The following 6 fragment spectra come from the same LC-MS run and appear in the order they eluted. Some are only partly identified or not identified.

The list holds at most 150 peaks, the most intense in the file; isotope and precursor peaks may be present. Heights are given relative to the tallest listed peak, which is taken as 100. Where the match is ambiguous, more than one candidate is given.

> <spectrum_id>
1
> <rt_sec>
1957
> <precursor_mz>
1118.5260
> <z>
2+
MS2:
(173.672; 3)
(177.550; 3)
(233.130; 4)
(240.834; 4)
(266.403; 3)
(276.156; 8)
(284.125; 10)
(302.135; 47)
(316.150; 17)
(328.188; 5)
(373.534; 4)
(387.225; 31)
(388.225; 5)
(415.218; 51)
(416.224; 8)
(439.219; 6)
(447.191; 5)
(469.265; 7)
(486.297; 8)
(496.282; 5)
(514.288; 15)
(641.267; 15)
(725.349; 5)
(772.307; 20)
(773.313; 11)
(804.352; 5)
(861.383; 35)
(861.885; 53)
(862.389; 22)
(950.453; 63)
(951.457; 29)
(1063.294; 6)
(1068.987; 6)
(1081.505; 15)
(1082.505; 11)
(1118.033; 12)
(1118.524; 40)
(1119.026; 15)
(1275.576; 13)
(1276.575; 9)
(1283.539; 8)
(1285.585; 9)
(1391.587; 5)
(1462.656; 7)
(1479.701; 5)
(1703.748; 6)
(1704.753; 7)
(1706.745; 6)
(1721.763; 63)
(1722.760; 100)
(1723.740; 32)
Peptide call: VSDLVPYADGHMPQGSAAYEK picked at isotope +1 - 90%
Share of listed intensity explained: 76%; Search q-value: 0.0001; Measured neutral mass: 2235.037 Da (M+1 peak)
Fragment annotation: y16 isotope = 1722.76, y16 = 1721.76, y9 = 950.45, y16 2+ isotope = 861.89, b4 = 415.22, b3 = 302.14, y16 2+ = 861.38, a4 = 387.23, y9 isotope = 951.46, y16 2+ 2nd isotope = 862.39, int. SDL = 316.15, y10 = 1081.51, b5 = 514.29, int. PYADGH = 641.27, y12 = 1275.58, y10 isotope = 1082.51, b3-H2O = 284.13, y12 isotope = 1276.58, b12 = 1285.59, b4 isotope = 416.22, y2 = 276.16, y16-H2O isotope = 1704.75, y16-H2O = 1703.75, y3 = 439.22, a4 isotope = 388.23, int. PYAD = 447.19, y7 = 725.35, b5-H2O = 496.28, int. DLV = 328.19, y15-NH3 2+ = 804.35

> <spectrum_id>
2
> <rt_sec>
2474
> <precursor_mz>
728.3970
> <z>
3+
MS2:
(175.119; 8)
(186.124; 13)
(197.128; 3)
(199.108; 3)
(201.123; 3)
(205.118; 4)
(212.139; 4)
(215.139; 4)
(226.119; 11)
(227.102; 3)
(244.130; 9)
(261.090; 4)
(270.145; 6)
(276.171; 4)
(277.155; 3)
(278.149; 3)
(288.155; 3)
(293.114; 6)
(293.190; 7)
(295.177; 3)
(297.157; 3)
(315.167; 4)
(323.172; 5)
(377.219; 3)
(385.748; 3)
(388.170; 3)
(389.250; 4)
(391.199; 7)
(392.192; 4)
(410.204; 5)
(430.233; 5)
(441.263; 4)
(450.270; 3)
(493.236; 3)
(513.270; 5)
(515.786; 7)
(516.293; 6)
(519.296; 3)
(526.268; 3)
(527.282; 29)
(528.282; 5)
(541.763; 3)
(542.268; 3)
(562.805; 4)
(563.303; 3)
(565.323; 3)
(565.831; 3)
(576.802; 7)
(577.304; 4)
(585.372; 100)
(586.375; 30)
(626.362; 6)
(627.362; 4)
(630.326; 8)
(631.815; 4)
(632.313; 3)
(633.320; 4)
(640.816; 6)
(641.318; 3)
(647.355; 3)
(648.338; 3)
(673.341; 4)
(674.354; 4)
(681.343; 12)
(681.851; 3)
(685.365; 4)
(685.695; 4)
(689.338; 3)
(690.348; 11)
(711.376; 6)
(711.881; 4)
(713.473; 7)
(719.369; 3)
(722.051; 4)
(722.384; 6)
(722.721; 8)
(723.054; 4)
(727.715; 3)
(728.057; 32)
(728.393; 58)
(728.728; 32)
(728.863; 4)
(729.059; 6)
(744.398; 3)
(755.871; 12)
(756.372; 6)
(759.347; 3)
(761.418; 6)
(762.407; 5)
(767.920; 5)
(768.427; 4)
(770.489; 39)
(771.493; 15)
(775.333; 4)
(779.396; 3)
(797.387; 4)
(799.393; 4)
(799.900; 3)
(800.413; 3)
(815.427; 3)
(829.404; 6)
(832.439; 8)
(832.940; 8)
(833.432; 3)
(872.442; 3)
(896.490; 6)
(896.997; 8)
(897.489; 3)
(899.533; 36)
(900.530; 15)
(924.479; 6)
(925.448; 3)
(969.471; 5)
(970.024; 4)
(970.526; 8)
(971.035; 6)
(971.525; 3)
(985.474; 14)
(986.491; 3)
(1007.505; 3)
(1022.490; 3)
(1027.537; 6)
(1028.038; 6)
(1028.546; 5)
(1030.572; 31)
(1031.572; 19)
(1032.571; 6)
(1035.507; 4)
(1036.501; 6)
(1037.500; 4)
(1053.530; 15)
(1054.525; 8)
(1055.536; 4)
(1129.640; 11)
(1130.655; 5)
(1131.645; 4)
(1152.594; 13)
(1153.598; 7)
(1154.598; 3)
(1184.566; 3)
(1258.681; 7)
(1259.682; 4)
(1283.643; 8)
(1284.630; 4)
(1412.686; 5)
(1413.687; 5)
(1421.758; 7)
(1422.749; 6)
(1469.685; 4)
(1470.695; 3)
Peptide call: KDFKELYEVMEGKPVTIR picked at isotope +1 - 99%
Share of listed intensity explained: 73%; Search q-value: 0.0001; Measured neutral mass: 2182.169 Da (M+1 peak)
Fragment annotation: y5 = 585.37, parent 3+ isotope = 728.39, y7 = 770.49, y8 = 899.53, parent 3+ 2nd isotope = 728.73, parent 3+ = 728.06, y9 = 1030.57, y5 isotope = 586.38, y9 isotope = 1031.57, b8 = 1053.53, y7 isotope = 771.49, y8 isotope = 900.53, b9 = 1152.59, y3-H2O 2+ = 186.12, y10 = 1129.64, b2-H2O = 226.12, b2 = 244.13, y14 2+ = 832.44, b5-H2O = 630.33, y1 = 175.12, b8 isotope = 1054.53, parent-H2O 3+ 2nd isotope = 722.72, y14 2+ isotope = 832.94, y15 2+ isotope = 897.00, y16 2+ isotope = 970.53, b10 = 1283.64, b9 isotope = 1153.60, y6 = 713.47, y11 = 1258.68, y9 2+ = 515.79, b9 2+ = 576.80, y5 2+ = 293.19, b3 = 391.20, y12 = 1421.76, y17 2+ = 1027.54, y16 2+ 2nd isotope = 971.04, y12 2+ = 711.38, y9 2nd isotope = 1032.57, y15 2+ = 896.49, int. YE = 293.11, b6 = 761.42, parent-H2O 3+ isotope = 722.38, b8-NH3 = 1036.50, parent 3+ 3rd isotope = 729.06, b7 = 924.48, y17 2+ isotope = 1028.04, b11 isotope = 1413.69, y17 2+ 2nd isotope = 1028.55, y13 2+ = 767.92, b11 = 1412.69, parent-H2O 3+ = 722.05, b8-H2O = 1035.51, y16 2+ = 970.02, b10-H2O 2+ = 633.32, y12 2+ isotope = 711.88, y17 3+ isotope = 685.70, y17 3+ = 685.37, y8-H2O 2+ = 441.26, int. EGK = 315.17, parent-H2O 3+ 3rd isotope = 723.05, int. TI = 215.14, y11 isotope = 1259.68, b13 2+ = 799.39, y3 = 389.25, b8-NH3 isotope = 1037.50, y13 2+ isotope = 768.43, b8 2nd isotope = 1055.54, b9 2+ isotope = 577.30, int. FK = 276.17, b12 = 1469.69, int. ME = 261.09, int. EGK-H2O = 297.16, y10 2+ = 565.32, b4 = 519.30, b5 = 648.34, b12 isotope = 1470.70, y8 2+ = 450.27, int. VT = 201.12, b6-NH3 = 744.40, int. PV = 197.13, b9 2nd isotope = 1154.60, y7 2+ = 385.75, b2-NH3 = 227.10, int. LY = 277.16, b13 2+ isotope = 799.90

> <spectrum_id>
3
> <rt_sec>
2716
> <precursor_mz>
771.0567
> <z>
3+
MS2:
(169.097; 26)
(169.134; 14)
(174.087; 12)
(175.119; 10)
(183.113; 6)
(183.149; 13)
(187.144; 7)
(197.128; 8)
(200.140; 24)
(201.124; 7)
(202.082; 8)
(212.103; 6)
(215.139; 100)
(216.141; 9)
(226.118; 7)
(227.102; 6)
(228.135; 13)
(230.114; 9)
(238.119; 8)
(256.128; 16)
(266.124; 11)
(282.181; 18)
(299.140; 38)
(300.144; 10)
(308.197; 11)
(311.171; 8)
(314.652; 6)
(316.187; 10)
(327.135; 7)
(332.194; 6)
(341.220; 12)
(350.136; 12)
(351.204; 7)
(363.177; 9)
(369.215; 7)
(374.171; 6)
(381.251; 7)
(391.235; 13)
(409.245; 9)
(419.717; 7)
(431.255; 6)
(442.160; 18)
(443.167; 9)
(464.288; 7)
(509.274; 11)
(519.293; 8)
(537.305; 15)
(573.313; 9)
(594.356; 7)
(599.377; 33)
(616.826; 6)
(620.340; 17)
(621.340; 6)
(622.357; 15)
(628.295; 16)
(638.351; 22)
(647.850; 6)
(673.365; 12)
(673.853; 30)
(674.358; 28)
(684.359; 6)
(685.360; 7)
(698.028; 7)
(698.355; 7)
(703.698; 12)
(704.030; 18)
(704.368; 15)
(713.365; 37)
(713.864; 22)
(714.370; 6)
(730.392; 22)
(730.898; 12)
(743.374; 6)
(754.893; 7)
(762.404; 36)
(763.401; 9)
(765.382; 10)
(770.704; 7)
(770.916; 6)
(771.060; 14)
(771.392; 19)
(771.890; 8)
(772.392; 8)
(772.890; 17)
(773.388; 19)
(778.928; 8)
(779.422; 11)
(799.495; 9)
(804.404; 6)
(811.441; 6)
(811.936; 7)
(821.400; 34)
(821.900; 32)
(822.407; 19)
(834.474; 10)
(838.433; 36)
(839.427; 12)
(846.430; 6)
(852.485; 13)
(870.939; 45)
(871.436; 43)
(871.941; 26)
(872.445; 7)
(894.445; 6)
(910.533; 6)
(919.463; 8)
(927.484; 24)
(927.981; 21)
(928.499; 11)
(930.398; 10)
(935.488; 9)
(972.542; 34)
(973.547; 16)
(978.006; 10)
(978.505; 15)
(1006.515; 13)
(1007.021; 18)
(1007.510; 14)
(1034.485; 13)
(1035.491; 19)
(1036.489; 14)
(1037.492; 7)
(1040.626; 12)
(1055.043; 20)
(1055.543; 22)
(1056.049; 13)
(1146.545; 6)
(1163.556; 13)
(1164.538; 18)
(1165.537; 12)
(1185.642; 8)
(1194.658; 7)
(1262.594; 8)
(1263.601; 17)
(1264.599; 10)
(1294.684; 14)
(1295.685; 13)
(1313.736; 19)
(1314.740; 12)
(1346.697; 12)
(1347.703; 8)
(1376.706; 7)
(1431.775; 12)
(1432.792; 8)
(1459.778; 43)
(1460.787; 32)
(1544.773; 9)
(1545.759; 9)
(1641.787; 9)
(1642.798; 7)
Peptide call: NSPGTIVTDMPVYRGEEFGLK picked at isotope +1 - 99%
Share of listed intensity explained: 29%; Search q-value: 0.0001; Measured neutral mass: 2310.148 Da (M+1 peak)
Fragment annotation: y15 2+ = 870.94, y15 2+ isotope = 871.44, b3 = 299.14, y12 2+ = 713.37, y14 2+ = 821.40, y14 2+ isotope = 821.90, y15 2+ 2nd isotope = 871.94, y16 2+ = 927.48, y19 2+ isotope = 1055.54, y12 2+ isotope = 713.86, y16 2+ isotope = 927.98, y19 2+ = 1055.04, y14 2+ 2nd isotope = 822.41, y18 2+ isotope = 1007.02, y19 3+ isotope = 704.03, y17 2+ isotope = 978.51, y19 3+ 2nd isotope = 704.37, y11 = 1294.68, y19 2+ 2nd isotope = 1056.05, y11 isotope = 1295.69, y18 2+ = 1006.52, a2 = 174.09, y19 3+ = 703.70, b3 isotope = 300.14, y17 2+ = 978.01, y14 = 1641.79, y8 = 935.49, b2 = 202.08, y4 = 464.29, y14 isotope = 1642.80, y15 2+ 3rd isotope = 872.45, y11 2+ = 647.85, y12 2+ 2nd isotope = 714.37

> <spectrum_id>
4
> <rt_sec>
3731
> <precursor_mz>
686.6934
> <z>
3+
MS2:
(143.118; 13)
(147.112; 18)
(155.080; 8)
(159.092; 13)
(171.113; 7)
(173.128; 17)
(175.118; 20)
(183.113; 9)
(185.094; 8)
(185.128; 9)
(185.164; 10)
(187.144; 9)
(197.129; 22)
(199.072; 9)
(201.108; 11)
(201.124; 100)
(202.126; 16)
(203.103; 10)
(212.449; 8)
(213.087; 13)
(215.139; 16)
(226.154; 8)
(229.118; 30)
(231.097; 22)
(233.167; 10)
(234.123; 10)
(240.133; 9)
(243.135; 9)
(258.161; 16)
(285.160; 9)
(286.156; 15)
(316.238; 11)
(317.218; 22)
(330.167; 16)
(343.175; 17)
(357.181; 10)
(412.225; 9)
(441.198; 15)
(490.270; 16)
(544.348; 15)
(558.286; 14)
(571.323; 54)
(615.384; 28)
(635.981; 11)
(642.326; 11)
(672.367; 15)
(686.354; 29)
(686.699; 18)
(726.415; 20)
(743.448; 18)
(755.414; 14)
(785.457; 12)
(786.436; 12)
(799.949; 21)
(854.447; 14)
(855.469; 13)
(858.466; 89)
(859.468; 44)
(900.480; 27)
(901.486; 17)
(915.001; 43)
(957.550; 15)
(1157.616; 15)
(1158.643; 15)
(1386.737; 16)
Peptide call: VWGLADLEDTVDQANIGLK picked at isotope +1 - 99%
Share of listed intensity explained: 33%; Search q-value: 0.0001; Measured neutral mass: 2057.058 Da (M+1 peak)
Fragment annotation: y8 = 858.47, y8 isotope = 859.47, parent 3+ = 686.35, y6 = 615.38, y3 = 317.22, y7-NH3 = 726.42, y7 = 743.45, y1 = 147.11, b3 = 343.18, a2 = 258.16, y9 = 957.55, y5 = 544.35, b2 = 286.16, b7 = 755.41, imm(W) = 159.09, b6 = 642.33, int. GLAD = 357.18

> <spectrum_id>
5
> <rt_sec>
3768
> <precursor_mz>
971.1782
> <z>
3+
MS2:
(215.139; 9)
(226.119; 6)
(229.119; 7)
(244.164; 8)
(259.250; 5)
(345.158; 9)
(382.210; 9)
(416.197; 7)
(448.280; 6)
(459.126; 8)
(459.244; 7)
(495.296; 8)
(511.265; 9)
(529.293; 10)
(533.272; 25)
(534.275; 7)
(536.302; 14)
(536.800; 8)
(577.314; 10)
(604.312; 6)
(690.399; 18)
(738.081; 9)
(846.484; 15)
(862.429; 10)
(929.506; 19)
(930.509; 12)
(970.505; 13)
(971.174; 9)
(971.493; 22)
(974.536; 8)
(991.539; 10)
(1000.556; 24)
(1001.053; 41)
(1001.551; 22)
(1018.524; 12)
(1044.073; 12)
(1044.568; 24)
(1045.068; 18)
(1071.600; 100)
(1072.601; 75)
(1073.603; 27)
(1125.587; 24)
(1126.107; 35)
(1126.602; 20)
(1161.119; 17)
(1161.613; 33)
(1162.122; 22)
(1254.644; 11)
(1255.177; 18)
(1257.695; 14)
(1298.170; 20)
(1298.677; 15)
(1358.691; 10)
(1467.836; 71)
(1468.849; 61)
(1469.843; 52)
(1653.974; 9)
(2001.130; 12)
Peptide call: LAMSWAYSPSYGKPLSVPQGVIGLMTR picked at isotope +2 - 90%
Share of listed intensity explained: 71%; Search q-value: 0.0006; Measured neutral mass: 2910.513 Da (M+2 peak)
Fragment annotation: y10 = 1071.60, y10 isotope = 1072.60, y14 = 1467.84, y14 isotope = 1468.85, y14 2nd isotope = 1469.84, y19 2+ isotope = 1001.05, y22 2+ isotope = 1161.61, y10 2nd isotope = 1073.60, int. PSYGK = 533.27, y20 2+ isotope = 1044.57, y19 2+ = 1000.56, y21 2+ = 1125.59, y19 2+ 2nd isotope = 1001.55, y22 2+ 2nd isotope = 1162.12, y20 2+ 2nd isotope = 1045.07, y6 = 690.40, y22 2+ = 1161.12, y8 = 846.48, y10 2+ = 536.30, y12 = 1257.70, parent 3+ = 970.51, y20 2+ = 1044.07, y5 = 577.31, y19-H2O 2+ = 991.54, int. VPQG = 382.21, int. SWA = 345.16, y9 = 974.54, y10 2+ isotope = 536.80, int. PQGVI = 495.30, int. PSYGK isotope = 534.28, int. PQ = 226.12

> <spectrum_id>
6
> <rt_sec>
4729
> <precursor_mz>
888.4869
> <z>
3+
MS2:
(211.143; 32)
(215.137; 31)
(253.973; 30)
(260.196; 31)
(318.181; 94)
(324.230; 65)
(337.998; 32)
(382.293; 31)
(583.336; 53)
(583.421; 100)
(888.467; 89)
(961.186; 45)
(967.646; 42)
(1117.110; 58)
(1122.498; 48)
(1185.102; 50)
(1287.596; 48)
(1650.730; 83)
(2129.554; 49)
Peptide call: IGFLPDVLHC[Carbamidomethyl]NDWQTGLIPLLLK picked at isotope +1 - 50%; alternatively IGFLPDVLHC[Carbamidomethyl]N[Deamidated]DWQTGLIPLLLK - 5%; alternatively none of these - 45%
Measured neutral mass: 2662.439 Da (M+1 peak)
Fragment annotation (best match): y5 = 583.42, b3 = 318.18, int. LIP = 324.23, y9 = 967.65, y2 = 260.20

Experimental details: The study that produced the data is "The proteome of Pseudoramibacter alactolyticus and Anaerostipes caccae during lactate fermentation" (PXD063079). The study covers Anaerostipes caccae and Pseudoramibacter alactolyticus. Experimental condition: material: cells; time: mid-exponential phase. Digestion was done with trypsin. Instrument = Q Exactive; fragmentation = HCD.